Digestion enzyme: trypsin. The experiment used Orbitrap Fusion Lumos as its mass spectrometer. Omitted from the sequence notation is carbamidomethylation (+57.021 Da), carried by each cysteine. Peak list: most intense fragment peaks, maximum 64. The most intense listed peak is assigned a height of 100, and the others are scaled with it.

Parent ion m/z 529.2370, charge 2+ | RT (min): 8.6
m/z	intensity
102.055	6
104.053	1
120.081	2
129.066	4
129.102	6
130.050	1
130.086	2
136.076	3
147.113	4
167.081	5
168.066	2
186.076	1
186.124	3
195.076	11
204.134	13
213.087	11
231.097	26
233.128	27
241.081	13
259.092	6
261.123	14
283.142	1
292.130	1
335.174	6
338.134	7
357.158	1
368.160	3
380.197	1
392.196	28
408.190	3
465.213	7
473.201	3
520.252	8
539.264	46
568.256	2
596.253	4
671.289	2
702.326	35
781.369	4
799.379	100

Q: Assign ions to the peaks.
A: 102.055 a1; 104.053 immonium M; 120.081 immonium F; 129.102 y1-H2O; 130.086 y1-NH3; 136.076 immonium Y; 147.113 y1; 186.124 y2-H2O; 204.134 y2; 231.097 a2; 233.128 internal PY-CO; 241.081 b2-H2O; 259.092 b2; 261.123 internal PY; 335.174 y3; 338.134 b3-H2O; 368.160 internal YFG; 392.196 y4; 408.190 internal PYF; 465.213 internal PYFG; 539.264 y5; 596.253 internal PYFGM; 702.326 y6; 799.379 y7

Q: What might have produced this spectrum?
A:
1. EEPYFGMGK | secure, 99%